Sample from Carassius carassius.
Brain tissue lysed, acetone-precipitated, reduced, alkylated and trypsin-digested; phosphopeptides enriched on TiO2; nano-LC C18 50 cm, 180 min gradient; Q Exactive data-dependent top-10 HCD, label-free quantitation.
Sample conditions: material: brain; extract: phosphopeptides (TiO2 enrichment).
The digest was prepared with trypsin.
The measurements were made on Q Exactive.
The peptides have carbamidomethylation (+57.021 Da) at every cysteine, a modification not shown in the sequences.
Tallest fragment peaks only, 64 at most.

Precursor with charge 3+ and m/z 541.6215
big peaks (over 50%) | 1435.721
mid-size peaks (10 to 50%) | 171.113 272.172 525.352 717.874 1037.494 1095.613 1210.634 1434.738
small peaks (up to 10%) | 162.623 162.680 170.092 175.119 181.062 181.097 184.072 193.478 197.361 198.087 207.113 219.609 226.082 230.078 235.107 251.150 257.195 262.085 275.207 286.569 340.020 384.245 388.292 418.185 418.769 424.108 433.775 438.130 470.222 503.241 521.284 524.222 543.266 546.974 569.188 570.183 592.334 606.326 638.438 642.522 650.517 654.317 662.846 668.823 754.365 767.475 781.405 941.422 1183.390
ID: AVQNDGGDVELHLKK
Confidence: 99%
Mods: none
Molecular formula: C69H115N21O24
Calculated mass: 1621.8424 Da
Explained intensity: 55%
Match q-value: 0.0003
Observed mass: 1621.843 Da
Stretches of unproven order: A1-V2, G6-D8
Fragment ions:
ion	m/z
y(13)-NH3	1435.72
y(10)	1095.61
y(13)-H2O++	717.87
y(11)	1210.63
y(4)	525.35
y(13)-H2O	1434.74
b(2)	171.11
y(6)	767.48
y(5)	638.44
y(12)++	662.85
internal LH	251.15
y(2)	275.21
y(2)-H2O	257.20
y(7)++	433.78
y(3)	388.29
internal ND	230.08
y(6)++	384.25